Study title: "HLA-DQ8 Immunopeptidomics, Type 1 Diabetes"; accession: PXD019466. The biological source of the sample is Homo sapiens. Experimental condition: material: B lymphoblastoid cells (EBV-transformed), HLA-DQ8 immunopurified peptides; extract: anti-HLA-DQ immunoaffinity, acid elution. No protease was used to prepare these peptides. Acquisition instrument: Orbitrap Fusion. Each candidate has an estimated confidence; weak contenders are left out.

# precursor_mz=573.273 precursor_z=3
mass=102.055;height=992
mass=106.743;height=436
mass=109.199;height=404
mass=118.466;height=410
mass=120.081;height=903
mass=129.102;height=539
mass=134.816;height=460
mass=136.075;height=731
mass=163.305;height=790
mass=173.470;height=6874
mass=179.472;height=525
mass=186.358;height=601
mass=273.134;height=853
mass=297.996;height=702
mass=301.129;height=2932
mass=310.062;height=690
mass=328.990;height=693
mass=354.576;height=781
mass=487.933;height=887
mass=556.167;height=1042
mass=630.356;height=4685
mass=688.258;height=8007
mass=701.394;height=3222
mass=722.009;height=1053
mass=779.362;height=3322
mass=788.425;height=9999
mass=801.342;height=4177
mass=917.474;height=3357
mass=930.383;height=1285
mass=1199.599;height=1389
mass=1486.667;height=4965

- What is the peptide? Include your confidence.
  YHEEELESALREAAA
Assignment confidence: very strong, 99%
Close rivals: nothing close

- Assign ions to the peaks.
  102.055,immonium E
136.075,immonium Y
273.134,a2
301.129,b2
630.356,y6
688.258,b5
701.394,y7
779.362,b13(2+)
788.425,y8
801.342,b6
917.474,y9
930.383,b7
1486.667,b12

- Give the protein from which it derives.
  Carboxypeptidase D (CPD, O75976), residues 59 to 73.

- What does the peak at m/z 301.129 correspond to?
  m/z: 301.129 | Ion: b2 | Description: the first 2 residues (YH), charge 1+

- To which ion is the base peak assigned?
  At m/z 788.425 the ion is y8, which denotes the last 8 residues (SALREAAA), charge 1+.